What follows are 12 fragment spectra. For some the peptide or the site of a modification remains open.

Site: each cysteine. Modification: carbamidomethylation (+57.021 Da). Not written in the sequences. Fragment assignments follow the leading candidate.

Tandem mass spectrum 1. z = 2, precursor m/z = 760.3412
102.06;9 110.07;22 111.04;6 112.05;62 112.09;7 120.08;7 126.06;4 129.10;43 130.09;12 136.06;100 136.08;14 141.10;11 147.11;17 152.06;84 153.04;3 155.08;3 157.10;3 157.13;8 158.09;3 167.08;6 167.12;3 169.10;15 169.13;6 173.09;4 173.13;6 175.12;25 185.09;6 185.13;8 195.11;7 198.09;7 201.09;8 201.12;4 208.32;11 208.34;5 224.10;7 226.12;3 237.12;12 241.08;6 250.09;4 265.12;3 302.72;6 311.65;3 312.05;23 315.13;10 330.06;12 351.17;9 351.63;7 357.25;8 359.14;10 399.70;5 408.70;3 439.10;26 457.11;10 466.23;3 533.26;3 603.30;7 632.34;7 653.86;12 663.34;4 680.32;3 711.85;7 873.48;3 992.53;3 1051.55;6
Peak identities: y(1) 175.12 | y(5) 632.34 | y(8) 873.48 | b(2) 265.12 | y(1)-NH3 158.09 | a(2) 237.12 | Imm-E 102.06 | Imm-R-NH3 112.09 | Imm-Y 136.08
Top hit: TYT[+79.9663]GGSIGAAEEKR, probability 45% or TYTGGS[+79.9663]IGAAEEKR, probability 25% or T[+79.9663]YTGGSIGAAEEKR, probability 20%
Same sequence; the site is what is uncertain.
Neutral mass: 1518.668 Da

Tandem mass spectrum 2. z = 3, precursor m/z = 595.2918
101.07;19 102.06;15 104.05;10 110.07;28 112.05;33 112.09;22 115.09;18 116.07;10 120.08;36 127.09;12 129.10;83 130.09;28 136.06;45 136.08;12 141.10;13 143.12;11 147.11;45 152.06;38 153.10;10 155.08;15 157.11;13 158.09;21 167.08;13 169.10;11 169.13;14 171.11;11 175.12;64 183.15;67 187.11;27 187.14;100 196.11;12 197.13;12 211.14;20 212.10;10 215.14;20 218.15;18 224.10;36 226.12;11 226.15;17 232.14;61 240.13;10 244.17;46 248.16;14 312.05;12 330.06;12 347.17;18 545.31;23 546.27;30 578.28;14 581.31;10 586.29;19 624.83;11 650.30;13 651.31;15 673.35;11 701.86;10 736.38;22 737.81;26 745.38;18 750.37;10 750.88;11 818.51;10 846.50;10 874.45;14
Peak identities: y(1) 147.11 | y(2) 248.16 | y(11)++ 581.31 | y(12)++ 624.83 | y(13)++ 673.35 | y(14)++ 701.86 | b(2) 215.14 | y(1)-H2O 129.10 | y(1)-NH3 130.09 | y(2)-NH3++ 116.07 | y(15)-H3PO4++ 736.38 | b(2)-H2O 197.13 | a(2) 187.14 | Imm-R-NH3 112.09
Top hit: TLS[+79.9663]GPSGLSRPTSTNTK, probability 75% or T[+79.9663]LSGPSGLSRPTSTNTK, probability 10%
Same sequence; the site is what is uncertain.
Neutral mass: 1782.854 Da

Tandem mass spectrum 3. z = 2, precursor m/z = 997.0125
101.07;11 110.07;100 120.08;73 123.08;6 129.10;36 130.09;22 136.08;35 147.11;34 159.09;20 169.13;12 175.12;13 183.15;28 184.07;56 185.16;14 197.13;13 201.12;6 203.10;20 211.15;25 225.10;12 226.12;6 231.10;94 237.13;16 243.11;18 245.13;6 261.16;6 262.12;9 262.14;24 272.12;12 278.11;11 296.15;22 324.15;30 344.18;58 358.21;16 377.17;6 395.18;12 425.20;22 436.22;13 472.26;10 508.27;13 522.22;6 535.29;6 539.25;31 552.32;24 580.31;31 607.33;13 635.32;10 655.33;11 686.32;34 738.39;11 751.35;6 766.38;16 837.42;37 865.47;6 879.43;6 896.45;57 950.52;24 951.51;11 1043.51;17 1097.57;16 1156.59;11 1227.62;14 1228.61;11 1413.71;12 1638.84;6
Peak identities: y(1) 147.11 | y(2) 262.14 | y(3) 425.20 | y(4) 539.25 | y(5) 686.32 | y(7) 896.45 | y(8) 1043.51 | y(9) 1156.59 | y(10) 1227.62 | y(11) 1413.71 | b(2) 231.10 | b(3) 344.18 | b(5) 580.31 | b(6) 766.38 | b(7) 837.42 | b(8) 950.52 | b(9) 1097.57 | y(1)-H2O 129.10 | y(1)-NH3 130.09 | y(4)-NH3 522.22 | y(7)-NH3 879.43 | a(2) 203.10 | a(5) 552.32 | a(6) 738.39 | internal PL-CO 183.15 | internal PL 211.15 | internal VH 237.13 | internal FP 245.13 | internal LF 261.16 | internal FN 262.12 | internal NY 278.11 | internal HW-CO 296.15 | internal HW 324.15 | internal LFP 358.21 | internal HWA 395.18 | internal PLFN 472.26 | internal HWAL 508.27 | internal PLFNY 635.32 | Imm-H 110.07 | Imm-F 120.08 | Imm-Y 136.08 | Imm-W 159.09
Top hit: TELVHWALFPLFNYDK, probability 99%
Mods: none; Bonds covered: 12 of 15; Neutral mass: 1992.010 Da; Stretches of unproven order: T1-E2, V4-H5, P10-L11

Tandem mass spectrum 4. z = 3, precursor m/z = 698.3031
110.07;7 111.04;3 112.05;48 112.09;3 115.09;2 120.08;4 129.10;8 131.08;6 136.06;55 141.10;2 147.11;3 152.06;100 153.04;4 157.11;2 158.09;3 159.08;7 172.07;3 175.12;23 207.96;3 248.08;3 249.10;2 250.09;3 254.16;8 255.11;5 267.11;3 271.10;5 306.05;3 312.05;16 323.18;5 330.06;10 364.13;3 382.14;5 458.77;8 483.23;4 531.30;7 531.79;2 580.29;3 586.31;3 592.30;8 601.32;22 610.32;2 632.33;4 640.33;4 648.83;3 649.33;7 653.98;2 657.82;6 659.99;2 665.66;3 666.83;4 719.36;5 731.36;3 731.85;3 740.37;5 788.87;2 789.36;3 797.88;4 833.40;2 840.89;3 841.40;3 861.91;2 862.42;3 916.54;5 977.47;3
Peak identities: y(1) 175.12 | y(9)++ 531.79 | y(11)++ 632.33 | y(13)++ 789.36 | b(2) 159.08 | y(1)-H2O 157.11 | y(1)-NH3 158.09 | y(10)-NH3++ 580.29 | y(12)-H3PO4++ 666.83 | y(13)-H3PO4++ 740.37 | y(14)-H3PO4++ 797.88 | y(15)-H3PO4++ 833.40 | y(16)-H3PO4++ 861.91 | b(3)-H2O 255.11 | a(2) 131.08 | precursor-H3PO4+++ 665.66 | Imm-R-NH3 112.09 | Imm-F 120.08
Top hit: TGNGADFS[+79.9663]SNSGGRPYNRR, probability 95%
Mods: phosphorylation on S8; Bonds covered: 5 of 18; Neutral mass: 2091.887 Da; Stretches of unproven order: T1-G2, N3-D6, F7-S8, S9-N10, S11-R18

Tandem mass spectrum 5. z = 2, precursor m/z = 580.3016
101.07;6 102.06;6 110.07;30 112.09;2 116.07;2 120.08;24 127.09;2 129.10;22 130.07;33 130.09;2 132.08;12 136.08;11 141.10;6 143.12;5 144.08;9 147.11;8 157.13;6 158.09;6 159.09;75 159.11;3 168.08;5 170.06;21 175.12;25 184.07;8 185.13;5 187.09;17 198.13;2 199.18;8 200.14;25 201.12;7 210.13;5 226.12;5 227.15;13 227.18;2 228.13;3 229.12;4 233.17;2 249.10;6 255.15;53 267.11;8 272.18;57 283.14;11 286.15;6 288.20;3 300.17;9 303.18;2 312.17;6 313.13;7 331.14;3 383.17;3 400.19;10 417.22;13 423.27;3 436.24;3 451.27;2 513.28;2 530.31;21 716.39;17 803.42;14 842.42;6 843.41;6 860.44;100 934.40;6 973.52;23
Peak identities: y(1) 175.12 | y(2) 303.18 | y(3) 417.22 | y(4) 530.31 | y(5) 716.39 | y(6) 803.42 | y(7) 860.44 | y(8) 973.52 | b(2) 300.17 | y(1)-NH3 158.09 | y(2)-NH3 286.15 | y(3)-NH3 400.19 | y(4)-NH3 513.28 | y(7)-H2O 842.42 | y(7)-NH3 843.41 | a(2) 272.18 | internal LN 228.13 | Imm-Q 101.07 | Imm-R-NH3 112.09 | Imm-W 159.09
Top hit: WLGSWLNQR, probability 99%
Mods: none; Bonds covered: 8 of 8; Neutral mass: 1158.589 Da; Stretches of unproven order: none

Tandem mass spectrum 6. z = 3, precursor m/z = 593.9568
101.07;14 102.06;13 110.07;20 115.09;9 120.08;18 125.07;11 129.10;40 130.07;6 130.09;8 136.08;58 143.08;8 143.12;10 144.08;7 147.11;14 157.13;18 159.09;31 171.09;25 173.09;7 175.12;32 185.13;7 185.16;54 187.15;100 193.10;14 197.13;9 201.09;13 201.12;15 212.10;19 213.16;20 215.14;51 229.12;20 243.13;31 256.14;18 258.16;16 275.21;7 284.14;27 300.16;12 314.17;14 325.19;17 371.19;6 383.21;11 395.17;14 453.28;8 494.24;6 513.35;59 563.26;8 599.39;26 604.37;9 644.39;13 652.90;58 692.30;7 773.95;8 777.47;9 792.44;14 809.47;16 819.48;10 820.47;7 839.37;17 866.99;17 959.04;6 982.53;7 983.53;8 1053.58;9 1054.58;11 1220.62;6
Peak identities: y(1) 175.12 | y(5) 563.26 | y(6) 692.30 | y(7) 839.37 | b(2) 143.08 | b(4) 371.19 | b(2)-H2O 125.07 | a(2) 115.09 | Imm-E 102.06 | Imm-F 120.08
Top hit: AAVELAEEKFEAAMDR, probability 90%
Mods: none; Bonds covered: 6 of 15; Neutral mass: 1778.849 Da; Stretches of unproven order: V3-E4, L5-K9, A12-D15

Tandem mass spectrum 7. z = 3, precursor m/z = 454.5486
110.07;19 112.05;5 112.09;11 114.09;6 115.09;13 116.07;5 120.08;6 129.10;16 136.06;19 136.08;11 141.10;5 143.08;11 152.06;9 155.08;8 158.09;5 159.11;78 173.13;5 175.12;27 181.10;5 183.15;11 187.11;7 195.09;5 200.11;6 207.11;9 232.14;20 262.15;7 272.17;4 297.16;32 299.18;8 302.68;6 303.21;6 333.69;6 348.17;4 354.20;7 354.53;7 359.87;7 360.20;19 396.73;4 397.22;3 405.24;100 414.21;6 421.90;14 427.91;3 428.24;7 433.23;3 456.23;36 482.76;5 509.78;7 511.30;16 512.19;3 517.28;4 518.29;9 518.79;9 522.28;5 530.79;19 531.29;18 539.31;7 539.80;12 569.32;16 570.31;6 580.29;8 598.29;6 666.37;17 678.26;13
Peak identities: y(1) 175.12 | y(2) 262.15 | y(3)++ 200.11 | y(4) 456.23 | y(5) 569.32 | y(6) 666.37 | y(6)++ 333.69 | b(4) 512.19 | y(1)-NH3 158.09 | b(4)-H3PO4 414.21 | b(6)-H3PO4 598.29 | b(6)-H2O 678.26 | b(7)-H3PO4++ 348.17 | b(9)-H3PO4++ 433.23 | Imm-H 110.07 | Imm-R-NH3 112.09
Top hit: TSRS[+79.9663]PSPLGHSR, probability 70% or TS[+79.9663]RSPSPLGHSR, probability 15% or T[+79.9663]SRSPSPLGHSR, probability 10% or TSRSPS[+79.9663]PLGHSR, probability 5%
Same sequence; the site is what is uncertain.
Neutral mass: 1360.624 Da

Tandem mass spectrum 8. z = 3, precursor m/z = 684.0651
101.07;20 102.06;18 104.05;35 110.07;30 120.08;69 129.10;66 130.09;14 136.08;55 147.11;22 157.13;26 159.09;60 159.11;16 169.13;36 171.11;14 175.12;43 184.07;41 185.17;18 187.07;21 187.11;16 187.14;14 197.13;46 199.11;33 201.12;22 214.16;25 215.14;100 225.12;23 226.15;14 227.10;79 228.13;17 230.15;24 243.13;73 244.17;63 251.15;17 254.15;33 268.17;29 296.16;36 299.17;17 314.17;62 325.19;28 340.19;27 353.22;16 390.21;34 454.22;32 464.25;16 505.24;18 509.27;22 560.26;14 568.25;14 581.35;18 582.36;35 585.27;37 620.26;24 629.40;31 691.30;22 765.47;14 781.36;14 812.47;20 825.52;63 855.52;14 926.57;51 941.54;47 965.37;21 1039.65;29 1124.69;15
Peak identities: y(1) 147.11 | y(2) 244.17 | y(6) 629.40 | y(8) 825.52 | y(9) 926.57 | y(10) 1039.65 | y(15)++ 812.47 | b(2) 243.13 | b(3) 314.17 | y(1)-H2O 129.10 | y(1)-NH3 130.09 | y(2)-H2O 226.15 | b(2)-H2O 225.12 | b(3)-H2O 296.16 | a(1) 102.06 | a(2) 215.14 | internal PVG 254.15 | internal IPE 340.19 | internal PVGV 353.22 | internal PVGVTK 582.36 | internal PELNM 585.27 | Imm-M 104.05
Top hit: ELAIPELNMITPVGVTKPK, probability 90%
Mods: none; Bonds covered: 9 of 18; Neutral mass: 2049.173 Da; Stretches of unproven order: E1-L2, P5-M9, P12-V13, G14-K17

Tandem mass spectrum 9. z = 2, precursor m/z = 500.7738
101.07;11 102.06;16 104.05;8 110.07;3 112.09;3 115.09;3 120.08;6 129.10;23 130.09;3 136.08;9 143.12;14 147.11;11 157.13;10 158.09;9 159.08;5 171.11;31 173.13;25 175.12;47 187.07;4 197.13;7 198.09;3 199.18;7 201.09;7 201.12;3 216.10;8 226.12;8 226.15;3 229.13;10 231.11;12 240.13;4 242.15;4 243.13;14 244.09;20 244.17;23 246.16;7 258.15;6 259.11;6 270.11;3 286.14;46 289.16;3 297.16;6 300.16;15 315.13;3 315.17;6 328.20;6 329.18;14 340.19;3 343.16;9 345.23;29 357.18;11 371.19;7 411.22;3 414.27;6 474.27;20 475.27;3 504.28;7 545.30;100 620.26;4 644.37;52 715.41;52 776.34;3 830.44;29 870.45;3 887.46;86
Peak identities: y(1) 175.12 | y(2) 246.16 | y(3) 345.23 | y(4) 474.27 | y(5) 545.30 | y(6) 644.37 | y(7) 715.41 | y(8) 830.44 | y(9) 887.46 | b(2) 171.11 | b(3) 286.14 | b(4) 357.18 | y(1)-NH3 158.09 | y(2)-NH3 229.13 | y(3)-NH3 328.20 | a(2) 143.12 | a(3) 258.15 | a(4) 329.18 | internal DA-CO 159.08 | internal DA 187.07 | internal AE 201.09 | internal AVA 242.15 | internal GDA 244.09 | internal VAE 300.16 | internal GDAV 343.16 | internal AVAE 371.19 | Imm-E 102.06 | Imm-R-NH3 112.09
Top hit: IGDAVAEVAR, probability 99%
Mods: none; Bonds covered: 9 of 9; Neutral mass: 999.533 Da; Stretches of unproven order: none

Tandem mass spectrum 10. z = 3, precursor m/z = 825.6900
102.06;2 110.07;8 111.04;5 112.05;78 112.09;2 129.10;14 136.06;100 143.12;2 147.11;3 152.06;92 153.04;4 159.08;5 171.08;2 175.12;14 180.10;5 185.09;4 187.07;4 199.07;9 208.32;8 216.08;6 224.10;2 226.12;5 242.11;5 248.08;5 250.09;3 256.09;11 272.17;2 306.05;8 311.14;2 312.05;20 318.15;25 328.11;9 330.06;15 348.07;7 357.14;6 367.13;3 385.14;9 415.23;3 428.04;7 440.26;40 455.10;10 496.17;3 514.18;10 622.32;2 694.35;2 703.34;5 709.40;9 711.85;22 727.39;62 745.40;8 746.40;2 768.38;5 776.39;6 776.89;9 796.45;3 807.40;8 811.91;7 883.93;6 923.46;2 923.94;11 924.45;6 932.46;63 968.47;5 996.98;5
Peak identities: y(1) 175.12 | y(9) 968.47 | y(13)++ 711.85 | y(14)++ 768.38 | y(15)++ 811.91 | y(17)++ 883.93 | y(18)++ 932.46 | y(19)++ 996.98 | b(2) 187.07 | y(13)-NH3++ 703.34 | y(18)-H2O++ 923.46 | y(18)-NH3++ 923.94 | b(3)-H3PO4 256.09 | b(4)-H3PO4 385.14 | b(5)-H3PO4 514.18 | a(2) 159.08 | internal PGS-H2O 224.10 | internal PGS 242.11 | Imm-E 102.06 | Imm-R-NH3 112.09
Top hit: DAS[+79.9663]EEPGSSLPSNRPENGPQGNR, probability 90%
Mods: phosphorylation on S3; Bonds covered: 9 of 22; Neutral mass: 2474.048 Da; Stretches of unproven order: D1-A2, S3-E4, G7-S8, P11-R14, P15-N22

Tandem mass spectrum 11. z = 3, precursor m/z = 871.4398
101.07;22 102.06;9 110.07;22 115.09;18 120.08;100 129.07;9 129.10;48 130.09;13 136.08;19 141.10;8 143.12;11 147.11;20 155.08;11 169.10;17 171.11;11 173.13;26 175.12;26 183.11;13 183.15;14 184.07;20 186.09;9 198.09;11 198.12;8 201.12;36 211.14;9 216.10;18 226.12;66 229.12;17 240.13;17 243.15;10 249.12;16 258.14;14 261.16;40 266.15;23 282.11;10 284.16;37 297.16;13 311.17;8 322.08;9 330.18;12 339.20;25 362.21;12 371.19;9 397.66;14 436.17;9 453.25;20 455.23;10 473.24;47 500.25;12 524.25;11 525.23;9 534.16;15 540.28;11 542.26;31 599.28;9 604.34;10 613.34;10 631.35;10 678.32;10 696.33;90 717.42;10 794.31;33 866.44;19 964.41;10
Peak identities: y(1) 147.11 | y(2) 261.16 | y(4) 473.24 | y(7) 794.31 | y(7)++ 397.66 | y(9) 964.41 | b(2) 201.12 | y(1)-H2O 129.10 | y(1)-NH3 130.09 | y(2)-H2O 243.15 | y(4)-H2O 455.23 | y(5)-H3PO4 542.26 | y(6)-H3PO4 599.28 | y(7)-H3PO4 696.33 | y(9)-H3PO4 866.44 | b(2)-H2O 183.11 | b(3)-H2O 284.16 | b(6)-H2O 631.35 | a(2) 173.13 | internal IG-CO 143.12 | internal PG 155.08 | internal IG 171.11 | internal LP-CO 183.15 | internal PQ-CO 198.12 | internal LP 211.14 | internal PQ 226.12 | internal SIG-H2O 240.13 | internal TF 249.12 | internal SIG 258.14 | internal PGS[+79.9663] 322.08 | internal LPQ 339.20 | internal TFL 362.21 | internal PQLN 453.25 | internal PGS[+79.9663]PD 534.16 | internal PQLNS 540.28 | Imm-Q 101.07 | Imm-F 120.08
Top hit: LSTVTFLPQLNSFSIGLPGS[+79.9663]PDNK, probability 90%
Mods: phosphorylation on S20; Bonds covered: 6 of 23; Neutral mass: 2611.298 Da; Stretches of unproven order: L1-S2, T3-I15, G16-L17, P18-S20, P21-D22

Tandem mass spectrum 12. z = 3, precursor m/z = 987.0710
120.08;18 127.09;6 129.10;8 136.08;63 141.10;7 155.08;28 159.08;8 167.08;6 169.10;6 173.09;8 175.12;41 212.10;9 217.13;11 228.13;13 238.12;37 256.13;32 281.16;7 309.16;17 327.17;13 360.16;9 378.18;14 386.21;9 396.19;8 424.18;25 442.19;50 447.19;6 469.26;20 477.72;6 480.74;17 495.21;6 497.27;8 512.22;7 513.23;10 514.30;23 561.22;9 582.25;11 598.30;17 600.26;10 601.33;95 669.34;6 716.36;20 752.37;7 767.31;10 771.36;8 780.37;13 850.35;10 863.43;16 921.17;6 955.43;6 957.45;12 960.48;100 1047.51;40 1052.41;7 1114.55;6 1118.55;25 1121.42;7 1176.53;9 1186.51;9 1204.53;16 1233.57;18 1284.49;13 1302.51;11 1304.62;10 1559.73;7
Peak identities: y(1) 175.12 | y(4) 514.30 | y(5) 601.33 | y(6) 716.36 | y(7) 863.43 | y(8) 960.48 | y(8)++ 480.74 | y(9) 1047.51 | y(10) 1118.55 | y(11) 1233.57 | y(12) 1304.62 | y(15) 1559.73 | y(15)++ 780.37 | b(3) 386.21 | b(6) 767.31 | y(4)-NH3 497.27 | y(15)-H2O++ 771.36 | b(4)-H3PO4 469.26 | b(5)-H3PO4 598.30 | b(6)-H3PO4 669.34 | b(7)-H3PO4 850.35 | b(9)-H3PO4 1052.41 | b(11)-H3PO4 1302.51 | internal PG-CO 127.09 | internal PG 155.08 | internal GT 159.08 | internal TA 173.09 | internal PGT-H2O 238.12 | internal PGT 256.13 | internal PGTA 327.17 | internal PFD 360.16 | internal PGTAD 442.19 | internal SPFD 447.19 | internal PGTADA 513.23 | Imm-F 120.08 | Imm-Y 136.08
Top hit: RTQT[+79.9663]EAT[+79.9663]SDSYPGTADASPFDSPLER, probability 40% or RTQT[+79.9663]EATS[+79.9663]DSYPGTADASPFDSPLER, probability 35% or RTQT[+79.9663]EATSDS[+79.9663]YPGTADASPFDSPLER, probability 10%
Same sequence; the site is what is uncertain.
Neutral mass: 2958.191 Da

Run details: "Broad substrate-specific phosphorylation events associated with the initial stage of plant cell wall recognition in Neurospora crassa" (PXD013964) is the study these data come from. Source species: Neurospora crassa. Digest: trypsin. Acquired on Q Exactive.